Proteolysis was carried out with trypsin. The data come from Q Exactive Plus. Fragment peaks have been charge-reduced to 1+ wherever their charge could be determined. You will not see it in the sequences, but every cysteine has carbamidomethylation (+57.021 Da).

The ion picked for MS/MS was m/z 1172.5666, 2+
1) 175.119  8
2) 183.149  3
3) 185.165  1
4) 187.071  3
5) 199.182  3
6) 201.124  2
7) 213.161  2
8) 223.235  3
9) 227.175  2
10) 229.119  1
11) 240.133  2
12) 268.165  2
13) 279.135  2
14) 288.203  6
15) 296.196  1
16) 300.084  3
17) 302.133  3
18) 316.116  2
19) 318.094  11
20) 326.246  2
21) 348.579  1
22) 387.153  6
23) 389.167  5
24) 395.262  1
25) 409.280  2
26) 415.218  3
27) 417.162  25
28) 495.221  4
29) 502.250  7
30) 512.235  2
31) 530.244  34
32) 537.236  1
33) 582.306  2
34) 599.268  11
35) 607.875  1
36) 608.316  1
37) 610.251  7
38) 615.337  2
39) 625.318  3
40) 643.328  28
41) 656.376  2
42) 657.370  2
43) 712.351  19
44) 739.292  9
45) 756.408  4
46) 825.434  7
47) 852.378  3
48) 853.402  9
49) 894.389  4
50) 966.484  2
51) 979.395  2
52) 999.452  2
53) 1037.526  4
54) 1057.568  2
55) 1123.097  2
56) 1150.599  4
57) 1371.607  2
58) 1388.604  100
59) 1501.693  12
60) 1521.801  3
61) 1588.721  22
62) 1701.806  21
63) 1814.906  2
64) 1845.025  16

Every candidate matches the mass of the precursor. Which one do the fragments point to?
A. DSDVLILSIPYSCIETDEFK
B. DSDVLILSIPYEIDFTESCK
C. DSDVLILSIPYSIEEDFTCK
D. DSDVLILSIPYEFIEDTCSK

Option D. In terms of matched b and y ions, the counts are 10 for A, 11 for B, 10 for C and 15 for D.

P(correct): 99%
Annotated peaks: {"1388.604": "y11", "530.244": "b5", "643.328": "b6", "417.162": "b4", "1588.721": "y13", "1701.806": "y14", "1501.693": "y12", "318.094": "b3", "739.292": "y6", "610.251": "y5", "825.434": "b8-H2O", "502.250": "a5", "389.167": "a4", "495.221": "y4", "756.408": "b7", "199.182": "internal-LI-CO", "625.318": "b6-H2O", "852.378": "y7", "300.084": "b3-H2O", "415.218": "internal-SDVL", "302.133": "internal-SDV", "227.175": "internal-LI", "213.161": "internal-VL", "999.452": "y8", "1814.906": "y15", "615.337": "a6", "326.246": "internal-VLI", "512.235": "b5-H2O", "201.124": "internal-LS", "537.236": "internal-PYEF", "185.165": "internal-VL-CO"}